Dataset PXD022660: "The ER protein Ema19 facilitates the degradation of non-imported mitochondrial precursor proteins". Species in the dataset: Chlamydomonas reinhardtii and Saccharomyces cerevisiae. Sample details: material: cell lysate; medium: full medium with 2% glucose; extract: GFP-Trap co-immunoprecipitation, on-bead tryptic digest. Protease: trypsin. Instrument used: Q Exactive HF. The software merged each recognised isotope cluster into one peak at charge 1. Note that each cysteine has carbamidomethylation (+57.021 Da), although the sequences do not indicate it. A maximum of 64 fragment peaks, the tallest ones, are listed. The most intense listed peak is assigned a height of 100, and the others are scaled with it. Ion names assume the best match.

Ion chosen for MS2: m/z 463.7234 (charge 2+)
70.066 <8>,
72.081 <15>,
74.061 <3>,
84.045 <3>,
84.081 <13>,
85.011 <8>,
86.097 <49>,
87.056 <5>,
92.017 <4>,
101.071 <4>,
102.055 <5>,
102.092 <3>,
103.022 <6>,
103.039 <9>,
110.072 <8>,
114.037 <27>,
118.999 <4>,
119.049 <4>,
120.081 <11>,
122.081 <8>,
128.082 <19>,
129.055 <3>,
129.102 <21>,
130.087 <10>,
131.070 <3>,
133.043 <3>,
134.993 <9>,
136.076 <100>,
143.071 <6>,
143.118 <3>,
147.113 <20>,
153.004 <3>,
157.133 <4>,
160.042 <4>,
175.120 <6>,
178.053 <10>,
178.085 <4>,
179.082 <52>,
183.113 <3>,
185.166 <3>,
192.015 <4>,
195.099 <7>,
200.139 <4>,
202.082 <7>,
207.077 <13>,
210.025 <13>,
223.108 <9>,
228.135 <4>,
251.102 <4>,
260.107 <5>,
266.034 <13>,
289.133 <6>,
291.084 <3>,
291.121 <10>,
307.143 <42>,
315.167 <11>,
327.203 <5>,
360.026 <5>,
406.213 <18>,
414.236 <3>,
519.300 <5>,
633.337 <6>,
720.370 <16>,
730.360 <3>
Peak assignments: 147.11 y1, 307.14 y2, 406.21 y3, 519.30 y4, 633.34 y5, 720.37 y6, 207.08 b1, 129.10 y1-H2O, 130.09 y1-NH3, 289.13 y2-H2O, 179.08 a1, 200.14 NL-CO internal, 202.08 SN internal, 228.14 NL internal, 260.11 VC internal, 315.17 SNL internal, 327.20 NLV internal, 414.24 SNLV internal, 72.08 imm. V, 84.08 imm. K-NH3, 86.10 imm. L/I, 87.06 imm. N, 133.04 imm. C(cam), 136.08 imm. Y
Candidates, best first:
1) [Carbamyl]-YSNLVCK, probability 90%
Formula: C39H63N11O13S
Monoisotopic mass: 925.4328 Da
Precursor mass error: -0.5 ppm
Share of listed intensity explained: 62%
Cleavages seen: 6 of 6
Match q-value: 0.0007
From protein: Small ribosomal subunit protein uS13A (RPS18A, P0CX55)
Observed mass: 925.432 Da
Residues whose order the peaks leave open: none